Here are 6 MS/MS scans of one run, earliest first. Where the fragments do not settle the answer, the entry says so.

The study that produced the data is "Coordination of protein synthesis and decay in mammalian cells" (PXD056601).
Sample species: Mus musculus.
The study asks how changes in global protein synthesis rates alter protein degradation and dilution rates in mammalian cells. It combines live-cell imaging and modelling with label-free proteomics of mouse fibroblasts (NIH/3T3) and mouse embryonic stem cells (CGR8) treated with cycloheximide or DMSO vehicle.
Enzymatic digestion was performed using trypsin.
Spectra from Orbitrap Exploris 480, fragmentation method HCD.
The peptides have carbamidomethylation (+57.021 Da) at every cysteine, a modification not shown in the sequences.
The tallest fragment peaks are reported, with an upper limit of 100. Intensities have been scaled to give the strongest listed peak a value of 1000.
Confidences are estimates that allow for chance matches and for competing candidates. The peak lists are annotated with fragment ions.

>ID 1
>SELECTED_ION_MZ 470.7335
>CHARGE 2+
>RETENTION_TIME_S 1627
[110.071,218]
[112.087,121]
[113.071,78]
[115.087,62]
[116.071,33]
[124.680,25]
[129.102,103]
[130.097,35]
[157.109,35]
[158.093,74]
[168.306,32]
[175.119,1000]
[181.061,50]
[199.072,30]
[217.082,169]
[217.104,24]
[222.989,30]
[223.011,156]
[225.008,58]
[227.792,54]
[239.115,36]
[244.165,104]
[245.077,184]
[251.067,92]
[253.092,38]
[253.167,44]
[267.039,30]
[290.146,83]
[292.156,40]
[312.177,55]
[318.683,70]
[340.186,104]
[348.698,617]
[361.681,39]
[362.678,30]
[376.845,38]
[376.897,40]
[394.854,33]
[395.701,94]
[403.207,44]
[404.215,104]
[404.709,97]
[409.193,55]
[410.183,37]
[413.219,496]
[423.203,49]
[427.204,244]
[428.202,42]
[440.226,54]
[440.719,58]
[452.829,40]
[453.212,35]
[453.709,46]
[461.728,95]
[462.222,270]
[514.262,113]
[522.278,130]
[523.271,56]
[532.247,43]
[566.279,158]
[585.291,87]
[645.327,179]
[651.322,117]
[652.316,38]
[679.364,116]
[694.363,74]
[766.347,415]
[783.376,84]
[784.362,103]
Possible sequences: no confident match

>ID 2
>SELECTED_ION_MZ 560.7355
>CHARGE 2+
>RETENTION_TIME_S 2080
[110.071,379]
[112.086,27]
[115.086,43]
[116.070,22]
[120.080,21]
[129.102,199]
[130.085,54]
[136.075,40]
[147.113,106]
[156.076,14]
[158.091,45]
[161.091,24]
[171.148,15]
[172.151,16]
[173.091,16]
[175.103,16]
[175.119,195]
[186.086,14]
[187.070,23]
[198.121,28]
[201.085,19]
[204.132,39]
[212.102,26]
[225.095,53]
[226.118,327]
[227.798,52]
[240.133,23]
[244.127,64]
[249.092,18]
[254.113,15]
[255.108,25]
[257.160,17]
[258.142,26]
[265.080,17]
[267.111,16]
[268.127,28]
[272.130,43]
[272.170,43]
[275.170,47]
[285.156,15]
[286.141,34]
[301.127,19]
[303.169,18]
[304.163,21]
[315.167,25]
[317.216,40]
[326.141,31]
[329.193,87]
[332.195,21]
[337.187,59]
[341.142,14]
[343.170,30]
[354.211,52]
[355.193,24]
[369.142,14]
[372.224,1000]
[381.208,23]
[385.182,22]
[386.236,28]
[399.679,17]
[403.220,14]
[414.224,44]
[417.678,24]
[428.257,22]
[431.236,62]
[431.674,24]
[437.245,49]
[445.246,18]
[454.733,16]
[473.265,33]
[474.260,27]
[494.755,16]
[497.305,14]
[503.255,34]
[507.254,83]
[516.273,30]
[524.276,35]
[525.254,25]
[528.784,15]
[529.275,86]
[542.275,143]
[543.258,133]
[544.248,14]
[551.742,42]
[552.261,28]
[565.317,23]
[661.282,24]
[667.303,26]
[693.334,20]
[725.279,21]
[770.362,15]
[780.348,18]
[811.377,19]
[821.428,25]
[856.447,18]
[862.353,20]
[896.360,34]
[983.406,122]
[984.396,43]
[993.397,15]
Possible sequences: no confident match

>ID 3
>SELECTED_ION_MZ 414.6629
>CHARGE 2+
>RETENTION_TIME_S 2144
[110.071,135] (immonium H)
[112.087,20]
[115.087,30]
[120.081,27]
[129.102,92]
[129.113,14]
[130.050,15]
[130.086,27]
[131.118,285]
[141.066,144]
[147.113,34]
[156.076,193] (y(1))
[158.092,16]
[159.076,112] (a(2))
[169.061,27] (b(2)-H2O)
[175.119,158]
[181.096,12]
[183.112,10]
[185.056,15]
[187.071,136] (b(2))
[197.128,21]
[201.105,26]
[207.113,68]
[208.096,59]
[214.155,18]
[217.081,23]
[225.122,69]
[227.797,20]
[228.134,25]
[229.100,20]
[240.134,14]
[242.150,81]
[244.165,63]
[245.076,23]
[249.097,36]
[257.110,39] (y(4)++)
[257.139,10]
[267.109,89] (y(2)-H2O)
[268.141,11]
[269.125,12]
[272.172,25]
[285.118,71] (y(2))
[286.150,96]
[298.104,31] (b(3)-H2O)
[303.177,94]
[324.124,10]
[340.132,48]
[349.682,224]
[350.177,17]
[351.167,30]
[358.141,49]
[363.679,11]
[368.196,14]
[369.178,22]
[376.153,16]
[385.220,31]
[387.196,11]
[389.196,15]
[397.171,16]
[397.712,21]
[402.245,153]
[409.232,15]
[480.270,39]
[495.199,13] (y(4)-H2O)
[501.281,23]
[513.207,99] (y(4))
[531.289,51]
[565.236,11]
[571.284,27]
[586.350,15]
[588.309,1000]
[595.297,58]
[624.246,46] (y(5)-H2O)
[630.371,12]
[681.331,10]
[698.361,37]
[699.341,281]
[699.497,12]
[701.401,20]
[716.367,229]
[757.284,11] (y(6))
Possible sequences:
1. ADEPMEH	fair

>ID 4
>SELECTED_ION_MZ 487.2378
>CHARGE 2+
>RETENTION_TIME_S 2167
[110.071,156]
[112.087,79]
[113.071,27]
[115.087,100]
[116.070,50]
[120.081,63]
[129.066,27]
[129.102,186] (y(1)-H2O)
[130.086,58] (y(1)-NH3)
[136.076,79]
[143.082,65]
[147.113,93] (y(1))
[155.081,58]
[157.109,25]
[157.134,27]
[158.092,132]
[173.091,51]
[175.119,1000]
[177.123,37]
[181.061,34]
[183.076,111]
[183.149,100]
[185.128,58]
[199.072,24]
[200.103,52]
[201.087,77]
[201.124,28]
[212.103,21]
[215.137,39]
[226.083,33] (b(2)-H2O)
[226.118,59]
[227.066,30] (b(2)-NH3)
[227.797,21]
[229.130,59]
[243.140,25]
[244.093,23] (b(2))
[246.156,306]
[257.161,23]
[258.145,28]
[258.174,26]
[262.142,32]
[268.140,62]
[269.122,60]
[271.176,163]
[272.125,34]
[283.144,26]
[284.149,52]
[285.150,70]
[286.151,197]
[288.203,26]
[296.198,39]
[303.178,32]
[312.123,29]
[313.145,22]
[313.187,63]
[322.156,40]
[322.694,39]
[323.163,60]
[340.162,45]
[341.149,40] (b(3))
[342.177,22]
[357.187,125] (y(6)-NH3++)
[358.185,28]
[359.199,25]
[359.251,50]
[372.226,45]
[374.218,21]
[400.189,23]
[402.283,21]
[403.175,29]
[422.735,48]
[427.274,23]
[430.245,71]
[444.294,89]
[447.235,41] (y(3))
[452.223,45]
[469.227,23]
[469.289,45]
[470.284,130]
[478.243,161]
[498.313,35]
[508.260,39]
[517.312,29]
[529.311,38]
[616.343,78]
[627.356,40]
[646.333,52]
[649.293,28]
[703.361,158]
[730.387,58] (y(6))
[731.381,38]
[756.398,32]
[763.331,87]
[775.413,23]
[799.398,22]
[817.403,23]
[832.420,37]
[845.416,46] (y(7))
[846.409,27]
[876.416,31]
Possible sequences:
1. QDPVSWNK	fair
2. QDNEQLAR	speculative

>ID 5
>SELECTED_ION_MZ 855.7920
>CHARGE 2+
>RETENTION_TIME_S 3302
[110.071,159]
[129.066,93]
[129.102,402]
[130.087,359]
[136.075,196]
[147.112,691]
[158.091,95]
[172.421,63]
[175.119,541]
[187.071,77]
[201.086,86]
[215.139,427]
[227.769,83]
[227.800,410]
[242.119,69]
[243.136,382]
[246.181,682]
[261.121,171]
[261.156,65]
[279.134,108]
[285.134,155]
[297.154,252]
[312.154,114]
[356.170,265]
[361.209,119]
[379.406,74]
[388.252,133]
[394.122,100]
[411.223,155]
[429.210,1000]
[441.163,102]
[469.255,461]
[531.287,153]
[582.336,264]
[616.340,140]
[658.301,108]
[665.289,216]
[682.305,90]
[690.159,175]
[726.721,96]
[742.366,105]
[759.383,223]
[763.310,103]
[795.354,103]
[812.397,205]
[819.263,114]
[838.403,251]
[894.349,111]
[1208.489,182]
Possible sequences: unassigned

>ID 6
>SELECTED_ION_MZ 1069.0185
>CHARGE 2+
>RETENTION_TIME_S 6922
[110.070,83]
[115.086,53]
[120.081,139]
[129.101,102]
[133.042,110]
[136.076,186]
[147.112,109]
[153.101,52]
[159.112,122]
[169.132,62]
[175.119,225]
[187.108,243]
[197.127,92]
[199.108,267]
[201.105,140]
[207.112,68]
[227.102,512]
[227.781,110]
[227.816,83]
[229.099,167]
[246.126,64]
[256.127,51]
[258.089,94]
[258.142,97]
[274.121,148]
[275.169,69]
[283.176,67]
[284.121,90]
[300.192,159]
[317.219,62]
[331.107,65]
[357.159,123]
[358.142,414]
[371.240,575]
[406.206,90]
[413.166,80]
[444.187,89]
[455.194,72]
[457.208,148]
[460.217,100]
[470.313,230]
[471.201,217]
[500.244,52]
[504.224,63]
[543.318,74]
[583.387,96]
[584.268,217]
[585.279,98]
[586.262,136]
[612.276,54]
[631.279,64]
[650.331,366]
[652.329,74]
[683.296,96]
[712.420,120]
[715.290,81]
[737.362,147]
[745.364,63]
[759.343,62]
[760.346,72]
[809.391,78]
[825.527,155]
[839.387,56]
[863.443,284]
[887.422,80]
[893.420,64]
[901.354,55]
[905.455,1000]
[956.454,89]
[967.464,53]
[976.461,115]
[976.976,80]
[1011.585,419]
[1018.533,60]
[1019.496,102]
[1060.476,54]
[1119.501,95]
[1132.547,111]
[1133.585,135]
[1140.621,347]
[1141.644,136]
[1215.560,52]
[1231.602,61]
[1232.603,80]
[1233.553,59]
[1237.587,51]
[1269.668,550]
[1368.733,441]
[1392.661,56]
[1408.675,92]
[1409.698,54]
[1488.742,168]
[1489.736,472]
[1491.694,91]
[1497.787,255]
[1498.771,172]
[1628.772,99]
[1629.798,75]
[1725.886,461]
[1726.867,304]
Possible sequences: unknown